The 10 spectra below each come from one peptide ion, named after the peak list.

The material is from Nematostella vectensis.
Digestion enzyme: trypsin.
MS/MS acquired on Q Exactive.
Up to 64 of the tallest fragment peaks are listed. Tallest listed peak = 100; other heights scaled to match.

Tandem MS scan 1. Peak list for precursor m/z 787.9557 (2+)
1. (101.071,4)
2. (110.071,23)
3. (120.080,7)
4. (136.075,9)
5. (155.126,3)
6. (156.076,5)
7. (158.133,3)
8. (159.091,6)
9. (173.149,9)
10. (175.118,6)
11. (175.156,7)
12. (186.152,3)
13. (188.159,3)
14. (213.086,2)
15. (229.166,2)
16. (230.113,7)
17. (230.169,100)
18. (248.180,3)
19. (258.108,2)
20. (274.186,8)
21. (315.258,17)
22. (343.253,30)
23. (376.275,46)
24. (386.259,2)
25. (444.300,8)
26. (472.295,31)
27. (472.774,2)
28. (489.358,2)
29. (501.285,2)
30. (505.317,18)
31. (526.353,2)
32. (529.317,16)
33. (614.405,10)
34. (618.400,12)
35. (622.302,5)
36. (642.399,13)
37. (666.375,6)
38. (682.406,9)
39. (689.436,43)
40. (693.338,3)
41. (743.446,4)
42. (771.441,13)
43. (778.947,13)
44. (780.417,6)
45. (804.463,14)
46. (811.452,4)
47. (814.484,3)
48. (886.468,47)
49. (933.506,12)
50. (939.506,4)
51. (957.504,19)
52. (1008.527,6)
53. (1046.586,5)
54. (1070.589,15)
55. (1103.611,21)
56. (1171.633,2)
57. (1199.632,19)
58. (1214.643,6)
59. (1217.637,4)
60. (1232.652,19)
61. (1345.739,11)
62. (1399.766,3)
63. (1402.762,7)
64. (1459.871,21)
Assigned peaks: y1 376.275, y2 505.317, y3 618.400, y4 689.436, y5 804.463, y6 933.506, y7 1046.586, y8 1103.611, y9 1232.652, b1 343.253, b2 472.295, b3 529.317, b4 642.399, b5 771.441, b6 886.468, b7 957.504, b8 1070.589, b9 1199.632, y9-H2O 1214.643, a1 315.258, a2 444.300, a4 614.405, a5 743.446, a9 1171.633, precursor-H2O++ 778.947, tag ion 230.169
Match: [TMT6plex]-LEGLEDALQ[Deamidated]K[TMT6plex]
Reliability: secure
PTMs: a TMT 6/10/11-plex tag on the N-terminus, deamidation on Q9 and a TMT 6/10/11-plex tag on K10; Chemical formula: C64[13C]8H121N13[15N]2O23; Calculated mass: 1573.8969 Da; Precursor error: -0.0 ppm; Explained intensity: 72%; Bond coverage: 9 of 9

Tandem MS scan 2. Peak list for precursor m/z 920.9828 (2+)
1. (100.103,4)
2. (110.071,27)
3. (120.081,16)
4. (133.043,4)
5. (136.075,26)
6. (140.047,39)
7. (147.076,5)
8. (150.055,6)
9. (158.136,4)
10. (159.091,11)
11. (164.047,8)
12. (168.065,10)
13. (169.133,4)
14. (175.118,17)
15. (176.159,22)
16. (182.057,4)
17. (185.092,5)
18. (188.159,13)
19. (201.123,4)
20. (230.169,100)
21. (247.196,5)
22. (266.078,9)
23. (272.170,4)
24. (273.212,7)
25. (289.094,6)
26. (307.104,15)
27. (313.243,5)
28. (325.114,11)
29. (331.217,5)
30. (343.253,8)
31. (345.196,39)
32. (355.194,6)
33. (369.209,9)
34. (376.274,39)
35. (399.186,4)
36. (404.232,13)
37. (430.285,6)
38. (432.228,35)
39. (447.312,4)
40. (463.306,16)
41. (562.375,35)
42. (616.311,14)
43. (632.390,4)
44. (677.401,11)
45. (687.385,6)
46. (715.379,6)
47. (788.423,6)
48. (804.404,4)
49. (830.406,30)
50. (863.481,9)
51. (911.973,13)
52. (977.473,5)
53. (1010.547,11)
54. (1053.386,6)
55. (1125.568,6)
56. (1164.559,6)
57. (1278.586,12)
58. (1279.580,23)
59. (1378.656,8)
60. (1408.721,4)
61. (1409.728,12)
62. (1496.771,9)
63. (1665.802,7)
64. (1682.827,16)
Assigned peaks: y1 376.274, y2 463.306, y3 562.375, y4 677.401, y5 863.481, y6 1010.547, y7 1125.568, y10 1408.721, b1 345.196, b2 432.228, b4 616.311, b5 715.379, b6 830.406, b7 977.473, b9 1278.586, a2 404.232, a5 687.385, internal PSVD 399.186, F immonium 120.081, W immonium 159.091, tag ion 230.169, b9 M+1 1279.580, y10 M+1 1409.728
Match: [TMT6plex]-DSPSVDFWDVSK[TMT6plex] via the M+1 peak
Reliability: secure
PTMs: a TMT 6/10/11-plex tag on the N-terminus and a TMT 6/10/11-plex tag on K12; Chemical formula: C78[13C]8H128N16[15N]2O26; Calculated mass: 1838.9456 Da; Explained intensity: 55%; Bond coverage: 10 of 11; From protein: non-specific serine/threonine protein kinase (NEMVEDRAFT_v1g212027, A7SGP5); Position in protein: 2256-2267

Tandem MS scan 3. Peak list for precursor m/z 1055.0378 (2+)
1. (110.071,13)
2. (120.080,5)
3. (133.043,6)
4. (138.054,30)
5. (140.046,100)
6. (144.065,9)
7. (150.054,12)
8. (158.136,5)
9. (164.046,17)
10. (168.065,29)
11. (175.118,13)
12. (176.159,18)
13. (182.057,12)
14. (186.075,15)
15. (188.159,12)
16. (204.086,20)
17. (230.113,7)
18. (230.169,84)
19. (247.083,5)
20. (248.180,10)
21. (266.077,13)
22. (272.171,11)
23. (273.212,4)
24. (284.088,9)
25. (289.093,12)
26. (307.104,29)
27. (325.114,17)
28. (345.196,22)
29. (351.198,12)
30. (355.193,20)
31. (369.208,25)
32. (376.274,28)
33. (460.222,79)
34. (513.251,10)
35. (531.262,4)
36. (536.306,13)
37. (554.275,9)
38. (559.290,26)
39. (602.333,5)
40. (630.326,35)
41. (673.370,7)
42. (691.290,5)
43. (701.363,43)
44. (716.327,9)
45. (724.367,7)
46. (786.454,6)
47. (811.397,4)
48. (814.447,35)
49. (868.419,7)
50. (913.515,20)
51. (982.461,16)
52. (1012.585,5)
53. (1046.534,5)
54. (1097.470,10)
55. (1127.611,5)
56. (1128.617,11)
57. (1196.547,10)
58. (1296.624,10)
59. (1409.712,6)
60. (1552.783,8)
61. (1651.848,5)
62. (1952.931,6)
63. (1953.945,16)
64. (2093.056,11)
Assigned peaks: y1 376.274, y2 536.306, y4 724.367, y5 811.397, y6 868.419, y7 982.461, y9 1196.547, b1 345.196, b2 460.222, b3 559.290, b4 630.326, b5 701.363, b6 814.447, b7 913.515, b8 1012.585, b9 1127.611, a4 602.333, a5 673.370, a6 786.454, C(cam) immonium 133.043, tag ion 230.169
Match: [TMT6plex]-DDVAALVVDNGSGMC[Carbamidomethyl]K[TMT6plex]
Reliability: secure
PTMs: a TMT 6/10/11-plex tag on the N-terminus, carbamidomethylation on C15 and a TMT 6/10/11-plex tag on K16; Chemical formula: C82[13C]8H151N21[15N]2O30S2; Calculated mass: 2108.0648 Da; Precursor error: -1.8 ppm; Explained intensity: 43%; Bond coverage: 14 of 15

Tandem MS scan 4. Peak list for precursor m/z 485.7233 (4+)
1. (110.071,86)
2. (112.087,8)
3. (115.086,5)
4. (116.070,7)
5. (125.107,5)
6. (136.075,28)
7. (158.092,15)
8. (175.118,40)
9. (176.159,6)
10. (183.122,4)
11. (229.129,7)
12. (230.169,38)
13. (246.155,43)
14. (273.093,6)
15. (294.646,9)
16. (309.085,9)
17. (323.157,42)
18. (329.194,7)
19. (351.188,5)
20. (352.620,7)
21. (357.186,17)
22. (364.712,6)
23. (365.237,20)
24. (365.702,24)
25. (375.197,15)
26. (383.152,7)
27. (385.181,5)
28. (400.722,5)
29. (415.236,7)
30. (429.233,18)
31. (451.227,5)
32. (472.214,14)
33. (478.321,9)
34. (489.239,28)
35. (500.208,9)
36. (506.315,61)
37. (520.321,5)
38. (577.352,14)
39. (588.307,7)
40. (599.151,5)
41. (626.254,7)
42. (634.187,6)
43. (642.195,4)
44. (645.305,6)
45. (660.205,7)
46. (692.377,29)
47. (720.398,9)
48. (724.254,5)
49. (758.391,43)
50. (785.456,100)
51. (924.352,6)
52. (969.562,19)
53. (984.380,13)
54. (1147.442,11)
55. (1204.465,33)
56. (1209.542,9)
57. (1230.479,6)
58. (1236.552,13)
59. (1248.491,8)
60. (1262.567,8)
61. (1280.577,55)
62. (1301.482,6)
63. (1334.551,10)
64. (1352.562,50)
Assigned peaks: y1 175.118, y2 246.155, y3 375.197, y4 489.239, y5 588.307, y8 984.380, y9 1147.442, y10 1248.491, b2 506.315, b3 577.352, b4 692.377, b9 1352.562, y1-NH3 158.092, y2-NH3 229.129, y3-H2O 357.186, y4-NH3 472.214, y6-NH3 724.254, y10-H2O 1230.479, b9-H2O 1334.551, a1 365.237, a2 478.321, R-NH3 immonium 112.087, Y immonium 136.075, tag ion 230.169
Match: [TMT6plex]-YLADTYGWDVNEAR, carrying a calcium ion in place of two protons (+37.947 Da) at an undetermined site
Reliability: probable

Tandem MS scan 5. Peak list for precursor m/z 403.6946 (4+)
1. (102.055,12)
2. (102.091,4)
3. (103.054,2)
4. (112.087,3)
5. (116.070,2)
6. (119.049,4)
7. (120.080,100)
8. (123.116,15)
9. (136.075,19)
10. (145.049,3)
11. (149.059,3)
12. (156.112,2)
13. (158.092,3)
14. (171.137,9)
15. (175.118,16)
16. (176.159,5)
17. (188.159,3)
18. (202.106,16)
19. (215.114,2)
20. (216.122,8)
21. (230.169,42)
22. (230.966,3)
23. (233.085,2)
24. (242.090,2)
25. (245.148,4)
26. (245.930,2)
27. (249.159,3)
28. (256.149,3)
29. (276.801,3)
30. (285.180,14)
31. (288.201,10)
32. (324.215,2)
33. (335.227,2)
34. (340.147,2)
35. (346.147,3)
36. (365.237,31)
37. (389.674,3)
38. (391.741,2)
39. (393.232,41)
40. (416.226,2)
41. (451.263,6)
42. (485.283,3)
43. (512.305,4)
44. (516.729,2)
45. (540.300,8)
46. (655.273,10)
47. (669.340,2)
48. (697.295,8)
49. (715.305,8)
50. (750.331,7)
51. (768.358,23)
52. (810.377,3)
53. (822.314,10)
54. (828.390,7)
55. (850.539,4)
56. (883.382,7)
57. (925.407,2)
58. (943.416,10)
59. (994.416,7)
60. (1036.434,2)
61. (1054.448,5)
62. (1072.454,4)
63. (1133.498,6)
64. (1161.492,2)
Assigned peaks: y1 175.118, y2 288.201, y3 451.263, y5 715.305, y6 828.390, y7 943.416, y8 1072.454, b1 393.232, b2 540.300, b3 669.340, b7 1161.492, y1-NH3 158.092, y5-H2O 697.295, y6-H2O 810.377, y7-H2O 925.407, y8-H2O 1054.448, a1 365.237, a2 512.305, a7 1133.498, E immonium 102.055, R-NH3 immonium 112.087, F immonium 120.080, Y immonium 136.075, tag ion 230.169
Match: [TMT6plex]-YFEDLPEYIR and a calcium ion in place of two protons (+37.947 Da), position not fixed by the fragments
Reliability: probable
From protein: Endothelin-converting enzyme 1 (NEMVEDRAFT_v1g105766, A7S632); Position in protein: 293-302

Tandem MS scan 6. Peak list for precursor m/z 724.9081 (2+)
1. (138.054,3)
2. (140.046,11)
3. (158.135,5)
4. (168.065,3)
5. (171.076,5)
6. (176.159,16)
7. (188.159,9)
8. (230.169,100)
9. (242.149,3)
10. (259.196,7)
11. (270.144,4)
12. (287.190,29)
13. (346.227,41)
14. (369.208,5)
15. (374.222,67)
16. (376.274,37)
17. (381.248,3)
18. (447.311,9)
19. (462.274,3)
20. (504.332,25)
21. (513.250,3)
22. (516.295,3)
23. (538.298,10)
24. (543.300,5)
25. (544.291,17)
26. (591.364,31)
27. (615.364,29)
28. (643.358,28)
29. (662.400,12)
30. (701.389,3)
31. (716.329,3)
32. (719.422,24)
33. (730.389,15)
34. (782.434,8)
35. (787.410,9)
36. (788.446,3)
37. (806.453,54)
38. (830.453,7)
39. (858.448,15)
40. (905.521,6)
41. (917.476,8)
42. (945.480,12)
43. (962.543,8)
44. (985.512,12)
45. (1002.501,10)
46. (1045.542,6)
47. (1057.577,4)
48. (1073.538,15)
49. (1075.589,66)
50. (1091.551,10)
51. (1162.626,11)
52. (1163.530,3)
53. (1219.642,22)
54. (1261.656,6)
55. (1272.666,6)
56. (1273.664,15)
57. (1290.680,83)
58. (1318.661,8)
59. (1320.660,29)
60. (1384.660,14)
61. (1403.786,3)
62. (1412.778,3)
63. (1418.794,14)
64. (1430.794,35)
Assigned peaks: y1 376.274, y2 447.311, y3 504.332, y4 591.364, y5 662.400, y6 719.422, y7 806.453, y8 905.521, y9 962.543, y10 1075.589, y10++ 538.298, y11 1162.626, b1 287.190, b2 374.222, b4 544.291, b5 643.358, b6 730.389, b7 787.410, b8 858.448, b9 945.480, b10 1002.501, b11 1073.538, y7-H2O 788.446, y10-H2O 1057.577, a1 259.196, a2 346.227, a4 516.295, a5 615.364, a8 830.453, a11 1045.542, internal P[Oxidation]G 171.076, internal P[Oxidation]GV 270.144, tag ion 230.169
Match: [TMT6plex]-GSP[Oxidation]GVSGASGAK[TMT6plex]
Reliability: probable
PTMs: a TMT 6/10/11-plex tag on the N-terminus, oxidation on P3 and a TMT 6/10/11-plex tag on K12; Chemical formula: C55[13C]8H107N15[15N]2O21; Calculated mass: 1447.8037 Da; Precursor error: -1.4 ppm; Explained intensity: 67%; Bond coverage: 11 of 11; From protein: Fibrillar collagen NC1 domain-containing protein (NEMVEDRAFT_v1g240903, A7RV65); Position in protein: 405-416

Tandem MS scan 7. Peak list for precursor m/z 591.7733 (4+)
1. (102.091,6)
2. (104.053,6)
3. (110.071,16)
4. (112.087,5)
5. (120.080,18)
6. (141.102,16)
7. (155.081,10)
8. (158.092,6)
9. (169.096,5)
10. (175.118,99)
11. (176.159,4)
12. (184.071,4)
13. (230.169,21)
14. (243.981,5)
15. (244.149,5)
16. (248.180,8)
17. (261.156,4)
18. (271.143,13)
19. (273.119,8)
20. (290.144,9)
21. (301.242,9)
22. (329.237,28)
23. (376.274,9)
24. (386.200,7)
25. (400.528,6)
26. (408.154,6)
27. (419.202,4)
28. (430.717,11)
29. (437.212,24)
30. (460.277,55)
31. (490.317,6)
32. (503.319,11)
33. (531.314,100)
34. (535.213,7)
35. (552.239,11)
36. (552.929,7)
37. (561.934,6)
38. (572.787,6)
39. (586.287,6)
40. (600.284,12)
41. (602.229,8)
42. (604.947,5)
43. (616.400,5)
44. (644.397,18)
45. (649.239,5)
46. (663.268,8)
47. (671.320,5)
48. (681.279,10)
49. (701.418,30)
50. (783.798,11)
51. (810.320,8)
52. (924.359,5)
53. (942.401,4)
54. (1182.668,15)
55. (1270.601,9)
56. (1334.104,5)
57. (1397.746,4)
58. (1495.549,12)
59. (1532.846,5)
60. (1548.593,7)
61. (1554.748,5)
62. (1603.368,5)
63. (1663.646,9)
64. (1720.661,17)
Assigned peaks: y1 175.118, y2 290.144, y3 437.212, y4 552.239, y5 681.279, y6 810.320, y7 924.359, y12 1495.549, y13++ 783.798, y14 1663.646, y15 1720.661, b1 329.237, b2 460.277, b3 531.314, b4 644.397, b5 701.418, b10 1270.601, b13 1554.748, y1-NH3 158.092, y2-NH3 273.119, y3-H2O 419.202, y4-NH3 535.213, y5-H2O 663.268, y13-H2O 1548.593, a1 301.242, a3 503.319, a4 616.400, internal PA-CO 141.102, internal GP 155.081, internal PA 169.096, M immonium 104.053, R-NH3 immonium 112.087, F immonium 120.080, tag ion 230.169
Match: [TMT6plex]-VMALGPAYEAAVNEEDFDR + a calcium ion in place of two protons (+37.947 Da) (site open)
Reliability: probable
From protein: Transportin-3 (NEMVEDRAFT_v1g174976, A7SW84); Position in protein: 278-296

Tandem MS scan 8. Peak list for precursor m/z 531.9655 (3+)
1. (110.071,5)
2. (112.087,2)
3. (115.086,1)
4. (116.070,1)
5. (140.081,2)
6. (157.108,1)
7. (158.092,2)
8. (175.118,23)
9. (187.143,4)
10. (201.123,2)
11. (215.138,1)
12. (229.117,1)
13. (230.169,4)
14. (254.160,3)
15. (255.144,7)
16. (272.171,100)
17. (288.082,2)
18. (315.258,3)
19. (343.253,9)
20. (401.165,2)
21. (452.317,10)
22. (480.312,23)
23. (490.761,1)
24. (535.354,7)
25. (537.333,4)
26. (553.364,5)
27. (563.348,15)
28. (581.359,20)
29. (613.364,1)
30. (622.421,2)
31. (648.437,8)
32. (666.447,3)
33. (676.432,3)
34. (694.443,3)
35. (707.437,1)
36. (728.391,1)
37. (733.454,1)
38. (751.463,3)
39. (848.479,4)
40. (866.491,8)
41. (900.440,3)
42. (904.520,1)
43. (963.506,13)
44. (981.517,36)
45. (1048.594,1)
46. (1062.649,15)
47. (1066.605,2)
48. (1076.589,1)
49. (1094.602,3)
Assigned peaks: y1 175.118, y2 272.171, y5 613.364, y6 728.391, y8 900.440, b1 343.253, b2 480.312, b3 581.359, b4 694.443, b5 751.463, b6 866.491, b7 981.517, b8 1094.602, y1-H2O 157.108, y1-NH3 158.092, y2-H2O 254.160, y2-NH3 255.144, b3-H2O 563.348, b4-H2O 676.432, b5-H2O 733.454, b6-H2O 848.479, b7-H2O 963.506, b8-H2O 1076.589, a1 315.258, a2 452.317, a3 553.364, a4 666.447, a8 1066.605, internal TL-CO 187.143, internal DL-CO 201.123, internal TL 215.138, internal DL 229.117, internal GDD 288.082, internal LGDD 401.165, H immonium 110.071, R-NH3 immonium 112.087, tag ion 230.169
Match: [TMT6plex]-LHTLGDDLLDPR
Reliability: secure
PTMs: a TMT 6/10/11-plex tag on the N-terminus; Chemical formula: C67[13C]4H117N18[15N]O22; Calculated mass: 1592.8725 Da; Precursor error: +1.4 ppm; Explained intensity: 88%; Bond coverage: 10 of 11; From protein: Laminin subunit beta-1 (NEMVEDRAFT_v1g187372, A7S9X8); Position in protein: 226-237

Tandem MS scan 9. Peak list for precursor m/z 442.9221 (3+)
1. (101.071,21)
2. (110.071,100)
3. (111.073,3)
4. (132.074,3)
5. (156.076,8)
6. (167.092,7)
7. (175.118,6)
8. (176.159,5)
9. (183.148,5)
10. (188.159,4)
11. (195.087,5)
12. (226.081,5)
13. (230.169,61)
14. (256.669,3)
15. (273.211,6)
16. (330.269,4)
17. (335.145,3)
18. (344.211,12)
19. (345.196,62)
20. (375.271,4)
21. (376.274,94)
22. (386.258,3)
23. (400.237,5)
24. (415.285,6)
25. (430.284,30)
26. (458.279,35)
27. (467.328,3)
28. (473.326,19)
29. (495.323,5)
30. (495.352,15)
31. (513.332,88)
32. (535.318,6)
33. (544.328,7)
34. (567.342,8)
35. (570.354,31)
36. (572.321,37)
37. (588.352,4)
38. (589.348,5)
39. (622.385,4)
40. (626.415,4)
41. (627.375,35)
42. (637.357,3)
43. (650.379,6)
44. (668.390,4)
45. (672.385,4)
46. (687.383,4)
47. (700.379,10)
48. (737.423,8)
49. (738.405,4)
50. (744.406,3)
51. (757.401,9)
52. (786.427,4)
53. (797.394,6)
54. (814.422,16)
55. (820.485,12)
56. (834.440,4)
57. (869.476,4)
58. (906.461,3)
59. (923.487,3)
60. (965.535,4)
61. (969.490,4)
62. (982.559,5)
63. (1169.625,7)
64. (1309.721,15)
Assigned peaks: y1 376.274, y2 513.332, y3 570.354, y4 627.375, y6 869.476, y7 982.559, b1 345.196, b2 458.279, b3 572.321, b4 700.379, b5 757.401, b6 814.422, y2-H2O 495.323, y5-NH3 738.405, y7-NH3 965.535, b6-NH3 797.394, a2 430.284, a3 544.328, a4 672.385, a6 786.427, internal GH-CO 167.092, internal GH 195.087, Q immonium 101.071, H immonium 110.071, tag ion 230.169, H immonium M+1 111.073
Match: [TMT6plex]-N[Deamidated]LNQGGHK[TMT6plex]
Reliability: secure
PTMs: a TMT 6/10/11-plex tag on the N-terminus, deamidation on N1 and a TMT 6/10/11-plex tag on K8; Chemical formula: C51[13C]8H97N15[15N]2O17; Calculated mass: 1325.7457 Da; Precursor error: -1.0 ppm; Explained intensity: 75%; Bond coverage: 7 of 7; From protein: Voltage-dependent anion-selective channel protein 2 (NEMVEDRAFT_v1g194326, A7SWS9); Position in protein: 268-275

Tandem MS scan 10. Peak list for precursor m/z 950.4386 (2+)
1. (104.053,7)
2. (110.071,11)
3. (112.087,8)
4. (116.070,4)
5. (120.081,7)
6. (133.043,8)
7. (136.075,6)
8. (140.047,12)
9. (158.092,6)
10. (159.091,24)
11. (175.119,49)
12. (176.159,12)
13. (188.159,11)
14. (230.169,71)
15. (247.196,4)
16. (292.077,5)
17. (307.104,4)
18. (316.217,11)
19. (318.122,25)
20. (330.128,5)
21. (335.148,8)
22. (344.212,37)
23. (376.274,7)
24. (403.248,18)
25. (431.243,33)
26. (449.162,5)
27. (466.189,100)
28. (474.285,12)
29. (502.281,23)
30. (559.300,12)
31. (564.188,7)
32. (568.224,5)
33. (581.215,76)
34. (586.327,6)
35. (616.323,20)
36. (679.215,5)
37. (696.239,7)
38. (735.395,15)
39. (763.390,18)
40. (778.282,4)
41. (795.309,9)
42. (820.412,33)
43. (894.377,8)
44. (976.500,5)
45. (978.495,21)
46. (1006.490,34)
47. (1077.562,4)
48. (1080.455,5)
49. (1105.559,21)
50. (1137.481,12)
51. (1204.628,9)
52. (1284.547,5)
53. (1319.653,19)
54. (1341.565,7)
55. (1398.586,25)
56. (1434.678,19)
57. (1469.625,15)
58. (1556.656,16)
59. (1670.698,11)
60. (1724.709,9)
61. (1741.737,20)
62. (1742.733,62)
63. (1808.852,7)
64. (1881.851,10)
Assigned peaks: y1 175.119, y2 335.148, y3 466.189, y4 581.215, y5 696.239, y6 795.309, y7 894.377, y8 1080.455, y9 1137.481, y10 1284.547, y11 1341.565, y12 1398.586, y13 1469.625, y14 1556.656, b1 344.212, b2 431.243, b3 502.281, b4 559.300, b5 616.323, b6 763.390, b7 820.412, b8 1006.490, b9 1105.559, b10 1204.628, b11 1319.653, b12 1434.678, y1-NH3 158.092, y2-NH3 318.122, y3-NH3 449.162, y4-NH3 564.188, y5-NH3 679.215, y6-NH3 778.282, a1 316.217, a2 403.248, a3 474.285, a6 735.395, a8 978.495, a9 1077.562, internal MC[Carbamidomethyl] 292.077, internal VDD 330.128, M immonium 104.053, R-NH3 immonium 112.087, F immonium 120.081, C(cam) immonium 133.043, W immonium 159.091, tag ion 230.169
Match: [TMT6plex]-NSAGGFGWVVDDMC[Carbamidomethyl]R
Reliability: secure
PTMs: a TMT 6/10/11-plex tag on the N-terminus and carbamidomethylation on C14; Chemical formula: C78[13C]4H123N22[15N]O25S2; Calculated mass: 1898.8606 Da; Precursor error: +1.1 ppm; Explained intensity: 81%; Bond coverage: 14 of 14; From protein: RNA-binding protein RO60 (NEMVEDRAFT_v1g199545, A7RN19); Position in protein: 19-33